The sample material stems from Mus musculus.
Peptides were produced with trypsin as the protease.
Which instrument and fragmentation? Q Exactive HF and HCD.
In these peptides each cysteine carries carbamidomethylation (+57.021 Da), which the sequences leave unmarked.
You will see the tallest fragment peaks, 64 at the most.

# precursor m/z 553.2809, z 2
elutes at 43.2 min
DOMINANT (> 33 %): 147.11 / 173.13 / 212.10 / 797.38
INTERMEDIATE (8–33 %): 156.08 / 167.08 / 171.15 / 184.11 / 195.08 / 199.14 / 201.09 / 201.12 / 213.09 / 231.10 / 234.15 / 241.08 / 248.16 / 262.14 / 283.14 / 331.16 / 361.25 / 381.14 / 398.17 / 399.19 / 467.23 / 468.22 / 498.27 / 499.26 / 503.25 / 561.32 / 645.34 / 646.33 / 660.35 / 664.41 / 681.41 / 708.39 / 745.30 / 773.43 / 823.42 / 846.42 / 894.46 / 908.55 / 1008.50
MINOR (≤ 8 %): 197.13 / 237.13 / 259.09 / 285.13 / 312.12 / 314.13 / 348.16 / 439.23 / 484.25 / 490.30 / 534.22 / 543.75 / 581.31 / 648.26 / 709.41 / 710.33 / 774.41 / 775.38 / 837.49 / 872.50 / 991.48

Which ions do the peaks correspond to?
y1 +K	147.11
y2 +T	248.16
y3 +I	361.25
y5 +AE	561.32
y6 +F	708.39
y7 +D	823.42
y8 +A	894.46
y9 +N	1008.50
b2 +PN	212.10
b3 +A	283.14
b4 +D	398.17
y9-NH3	991.48
b2-NH3	195.08
b4-NH3	381.14
a2	184.11
int(FAE)	348.16

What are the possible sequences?
PNADFAEITK [0.99]

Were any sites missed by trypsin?
It has none.

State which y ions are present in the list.
y1, y2, y3, y5, y6, y7, y8 and y9.